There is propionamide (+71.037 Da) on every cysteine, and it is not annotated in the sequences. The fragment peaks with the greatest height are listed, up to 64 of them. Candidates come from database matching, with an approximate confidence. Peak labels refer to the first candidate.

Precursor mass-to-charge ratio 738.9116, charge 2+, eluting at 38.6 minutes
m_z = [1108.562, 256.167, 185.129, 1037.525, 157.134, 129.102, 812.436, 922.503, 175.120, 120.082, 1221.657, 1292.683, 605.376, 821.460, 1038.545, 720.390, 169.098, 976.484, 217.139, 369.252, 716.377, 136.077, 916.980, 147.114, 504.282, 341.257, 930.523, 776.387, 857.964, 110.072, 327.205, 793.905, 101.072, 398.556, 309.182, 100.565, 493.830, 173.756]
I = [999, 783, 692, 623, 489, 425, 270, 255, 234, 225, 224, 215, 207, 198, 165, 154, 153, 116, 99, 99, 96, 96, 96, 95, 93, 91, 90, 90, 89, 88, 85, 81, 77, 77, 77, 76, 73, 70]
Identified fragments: 175.120 y1 +R, 605.376 y5, 720.390 y6 +D, 821.460 y7 +T, 922.503 y8 +T, 1037.525 y9 +D, 1108.562 y10 +A, 1221.657 y11 +I, 1292.683 y12 +A, 185.129 b2 +AL, 256.167 b3 +A, 369.252 b4 +I, 157.134 a2, 341.257 a4, 120.082 imm F
Peptide candidates: {"ALAIADTTDFGILR": "secure"}
Modifications: none
Calculated monoisotopic mass: 1475.7984 Da
Precursor mass error: +6.9 ppm
Share of listed intensity explained: 67%
Cleavages seen: 9 of 13
Protein match: Uncharacterized conserved protein, contains tandem ACT domains (SAMN02745219_02954, A0A1M6KRE1)
Location: 33-46
Neutral mass: 1475.809 Da
Residues whose order the peaks leave open: A1-L2, F10-L13

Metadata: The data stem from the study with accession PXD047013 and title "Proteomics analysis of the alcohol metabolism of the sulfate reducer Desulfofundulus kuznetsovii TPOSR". Derived from Desulfofundulus sp. TPOSR. Recorded for this sample: strain: TPOSR (DSM 110707); genome: GCF_011393055.1; material: cells; treatment: lactate (20 mM) as electron donor; time: mid-exponential phase. Digestion was done with trypsin. Note that the data were acquired on Orbitrap Exploris 480 with HCD fragmentation.